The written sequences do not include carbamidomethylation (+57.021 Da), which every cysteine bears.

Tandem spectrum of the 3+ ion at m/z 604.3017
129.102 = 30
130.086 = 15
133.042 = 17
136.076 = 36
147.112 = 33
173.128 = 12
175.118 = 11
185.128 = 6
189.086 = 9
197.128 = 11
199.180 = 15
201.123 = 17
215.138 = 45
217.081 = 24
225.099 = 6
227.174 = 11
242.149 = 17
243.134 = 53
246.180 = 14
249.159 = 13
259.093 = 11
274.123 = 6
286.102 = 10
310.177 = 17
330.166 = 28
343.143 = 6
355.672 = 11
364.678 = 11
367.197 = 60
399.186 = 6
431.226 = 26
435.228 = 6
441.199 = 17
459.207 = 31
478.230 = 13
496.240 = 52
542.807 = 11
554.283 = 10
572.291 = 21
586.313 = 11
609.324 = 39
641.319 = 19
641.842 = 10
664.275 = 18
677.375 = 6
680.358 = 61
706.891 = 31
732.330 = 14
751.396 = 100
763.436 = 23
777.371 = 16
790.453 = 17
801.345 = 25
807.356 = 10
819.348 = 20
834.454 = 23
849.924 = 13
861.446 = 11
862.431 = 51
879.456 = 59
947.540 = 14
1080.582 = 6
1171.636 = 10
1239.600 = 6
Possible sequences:
  LESELCSLQAALEGYK: 99%
Elemental formula: C78H127N19O28S
Calculated monoisotopic mass: 1809.8819 Da
Backbone bonds with an ion: 14 of 15
Measured neutral mass: 1809.883 Da
Order not fixed by the main ion series: L1-E2
Labelled peaks: [(129.102, "y1-H2O+"), (130.086, "y1-NH3+"), (133.042, "imm(C(cam))"), (136.076, "imm(Y)"), (147.112, "y1+"), (173.128, "int(SL-CO)"), (185.128, "int(AL)"), (189.086, "int(ES-CO)"), (201.123, "int(SL)"), (215.138, "a2+"), (217.081, "int(ES)"), (242.149, "int(LQ)"), (243.134, "b2+"), (274.123, "int(LC)"), (310.177, "y2+"), (330.166, "b3+"), (367.197, "y3+"), (431.226, "y8-H2O++"), (441.199, "b4-H2O+"), (459.207, "b4+"), (478.230, "y4-H2O+"), (496.240, "y4+"), (554.283, "b5-H2O+"), (572.291, "b5+"), (609.324, "y5+"), (680.358, "y6+"), (732.330, "b6+"), (751.396, "y7+"), (801.345, "b7-H2O+"), (819.348, "b7+"), (861.446, "y8-H2O+"), (862.431, "y8-NH3+"), (879.456, "y8+"), (1239.600, "y11+")]

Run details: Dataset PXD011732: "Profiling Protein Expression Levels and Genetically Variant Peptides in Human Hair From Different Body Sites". Sample: Homo sapiens. Proteins were digested with trypsin. Instrument: Q Exactive; fragmentation: HCD.